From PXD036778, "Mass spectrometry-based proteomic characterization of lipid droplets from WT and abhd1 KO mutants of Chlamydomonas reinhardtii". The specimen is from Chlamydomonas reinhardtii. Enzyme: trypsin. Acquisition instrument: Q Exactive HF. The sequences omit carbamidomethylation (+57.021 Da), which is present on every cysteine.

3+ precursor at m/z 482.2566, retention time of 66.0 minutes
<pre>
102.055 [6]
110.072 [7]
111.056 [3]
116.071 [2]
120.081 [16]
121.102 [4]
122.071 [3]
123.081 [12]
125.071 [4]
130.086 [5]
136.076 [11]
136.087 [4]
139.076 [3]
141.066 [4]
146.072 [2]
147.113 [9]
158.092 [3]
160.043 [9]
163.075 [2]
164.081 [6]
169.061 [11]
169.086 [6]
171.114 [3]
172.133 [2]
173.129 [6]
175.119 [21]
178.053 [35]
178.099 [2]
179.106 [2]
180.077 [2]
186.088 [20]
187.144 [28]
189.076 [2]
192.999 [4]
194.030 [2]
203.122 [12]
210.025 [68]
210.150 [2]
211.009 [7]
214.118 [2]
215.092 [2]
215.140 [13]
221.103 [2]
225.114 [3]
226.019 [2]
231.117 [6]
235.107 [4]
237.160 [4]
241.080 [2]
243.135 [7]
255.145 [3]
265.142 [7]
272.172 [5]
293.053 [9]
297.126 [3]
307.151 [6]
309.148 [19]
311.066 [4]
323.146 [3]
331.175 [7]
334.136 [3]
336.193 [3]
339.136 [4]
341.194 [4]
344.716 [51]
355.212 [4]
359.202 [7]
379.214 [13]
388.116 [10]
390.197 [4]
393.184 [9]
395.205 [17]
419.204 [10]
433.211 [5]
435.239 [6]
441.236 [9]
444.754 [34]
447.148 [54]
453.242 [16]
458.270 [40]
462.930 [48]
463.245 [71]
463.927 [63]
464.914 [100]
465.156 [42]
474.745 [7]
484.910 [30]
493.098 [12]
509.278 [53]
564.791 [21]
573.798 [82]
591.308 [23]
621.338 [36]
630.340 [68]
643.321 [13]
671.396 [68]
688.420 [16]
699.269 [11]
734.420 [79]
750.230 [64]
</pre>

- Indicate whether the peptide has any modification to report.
  No modification to report.

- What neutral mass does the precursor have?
  1443.748 Da; that is (m/z − 1.00728) times 3.

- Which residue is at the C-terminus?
  The residue is arginine (R).

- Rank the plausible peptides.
  #1 GQLEEAEPLFRR (confidence 99%)

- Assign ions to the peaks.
  imm E: 102.055
imm F: 120.081
a2: 158.092
b2-NH3: 169.061
y1: 175.119
b2: 186.088
y5^2: 344.716
y7^2: 444.754
y8^2: 509.278
y9-H2O^2: 564.791
y9^2: 573.798
y10-H2O^2: 621.338
y10^2: 630.340
y5-NH3: 671.396
y5: 688.420